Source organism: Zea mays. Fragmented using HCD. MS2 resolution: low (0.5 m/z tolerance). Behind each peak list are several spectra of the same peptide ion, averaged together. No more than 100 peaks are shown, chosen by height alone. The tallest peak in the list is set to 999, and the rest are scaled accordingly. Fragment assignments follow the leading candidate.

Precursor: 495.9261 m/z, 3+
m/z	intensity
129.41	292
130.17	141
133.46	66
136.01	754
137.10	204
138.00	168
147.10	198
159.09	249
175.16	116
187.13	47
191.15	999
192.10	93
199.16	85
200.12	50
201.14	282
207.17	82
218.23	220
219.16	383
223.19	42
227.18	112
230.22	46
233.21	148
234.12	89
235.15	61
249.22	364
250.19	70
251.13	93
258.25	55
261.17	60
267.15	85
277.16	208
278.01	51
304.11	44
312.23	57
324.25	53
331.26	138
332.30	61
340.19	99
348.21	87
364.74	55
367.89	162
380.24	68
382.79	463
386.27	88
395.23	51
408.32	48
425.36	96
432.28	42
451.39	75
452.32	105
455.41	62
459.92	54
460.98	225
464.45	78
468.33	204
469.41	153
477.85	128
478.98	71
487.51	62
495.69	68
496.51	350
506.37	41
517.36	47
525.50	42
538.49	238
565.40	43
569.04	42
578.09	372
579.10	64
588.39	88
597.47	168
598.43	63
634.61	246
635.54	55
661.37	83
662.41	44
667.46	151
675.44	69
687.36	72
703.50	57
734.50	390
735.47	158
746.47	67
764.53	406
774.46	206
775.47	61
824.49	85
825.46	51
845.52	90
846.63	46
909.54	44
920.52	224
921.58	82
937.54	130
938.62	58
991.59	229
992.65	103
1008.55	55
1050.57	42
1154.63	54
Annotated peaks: 147.10 [y(1) +K] | 218.23 [y(2) +A] | 331.26 [y(3) +L] | 468.33 [y(4) +H] | 597.47 [y(5) +E] | 734.50 [y(6) +H] | 920.52 [y(7) +W] | 460.98 [y(7)++] | 991.59 [y(8) +A] | 1154.63 [y(9) +Y] | 578.09 [y(9)++] | 634.61 [y(10)++ +L] | 219.16 [b(2) +AF] | 661.37 [b(11)-H2O++] | 191.15 [a(2)] | 201.14 [b(2)-H2O or y(2)-NH3] | 367.89 [y(6)++ or b(6)-H2O++] | 136.01 [Y immonium] | 159.09 [W immonium] | 598.43 [y(5) isotope] | 735.47 [y(6) isotope] | 921.58 [y(7) isotope] | 992.65 [y(8) isotope]
Assignment: AFLYAWHEHLAK
P(correct): 0.99
PTMs: none
Monoisotopic mass: 1484.7565 Da
Share of listed intensity explained: 44%
Bonds covered: 10 of 11